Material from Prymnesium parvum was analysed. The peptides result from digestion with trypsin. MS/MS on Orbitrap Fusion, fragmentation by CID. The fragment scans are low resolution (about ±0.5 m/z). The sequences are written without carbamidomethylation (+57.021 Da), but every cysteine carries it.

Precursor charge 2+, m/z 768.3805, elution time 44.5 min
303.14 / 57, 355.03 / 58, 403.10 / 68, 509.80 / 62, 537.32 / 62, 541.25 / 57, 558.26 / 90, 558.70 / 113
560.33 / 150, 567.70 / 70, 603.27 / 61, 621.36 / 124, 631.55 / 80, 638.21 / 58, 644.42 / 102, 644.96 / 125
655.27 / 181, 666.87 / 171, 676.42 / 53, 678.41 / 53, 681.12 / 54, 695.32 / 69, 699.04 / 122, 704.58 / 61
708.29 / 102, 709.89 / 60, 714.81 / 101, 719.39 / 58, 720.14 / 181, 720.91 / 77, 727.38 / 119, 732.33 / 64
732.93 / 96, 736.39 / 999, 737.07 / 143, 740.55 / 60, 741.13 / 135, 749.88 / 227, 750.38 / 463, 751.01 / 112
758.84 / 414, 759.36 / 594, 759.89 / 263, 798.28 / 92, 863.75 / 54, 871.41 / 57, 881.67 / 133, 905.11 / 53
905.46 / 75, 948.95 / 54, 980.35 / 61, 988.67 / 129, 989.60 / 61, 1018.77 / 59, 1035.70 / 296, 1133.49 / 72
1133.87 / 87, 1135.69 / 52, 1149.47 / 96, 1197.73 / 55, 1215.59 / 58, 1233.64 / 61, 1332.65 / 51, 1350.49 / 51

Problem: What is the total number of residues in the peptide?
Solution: Residues: 15.

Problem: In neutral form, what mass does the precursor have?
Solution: (m/z − 1.00728) × 2 = 1534.746 Da.

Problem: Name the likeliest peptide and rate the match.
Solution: (+27.99)-M(+15.99)AGVDHIHAGTVVGK (90%)

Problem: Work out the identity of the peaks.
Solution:
| m/z | ion |
|---|---|
| 303.14 | y3 |
| 560.33 | y6 |
| 631.55 | y7 |
| 881.67 | y9 |
| 1018.77 | y10 |
| 509.80 | y10 2+ |
| 1133.87 | y11 |
| 681.12 | y14 2+ |
| 403.10 | b4 |
| 655.27 | b6 |
| 905.46 | b8 |
| 1233.64 | b12 |
| 1332.65 | b13 |
| 666.87 | b13 2+ |
| 750.38 | b7-H2O |
| 759.36 | parent-H2O 2+ |

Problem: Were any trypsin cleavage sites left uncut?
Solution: Missed cleavages: none.

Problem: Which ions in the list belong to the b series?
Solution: b4, b6, b8, b12 and b13.

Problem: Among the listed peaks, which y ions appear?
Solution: y3, y6, y7, y9, y10, y11 and y14.

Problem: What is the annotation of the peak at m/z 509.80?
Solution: m/z 509.80 is due to y10 2+, that is, the last 10 residues (HIHAGTVVGK), charge 2+.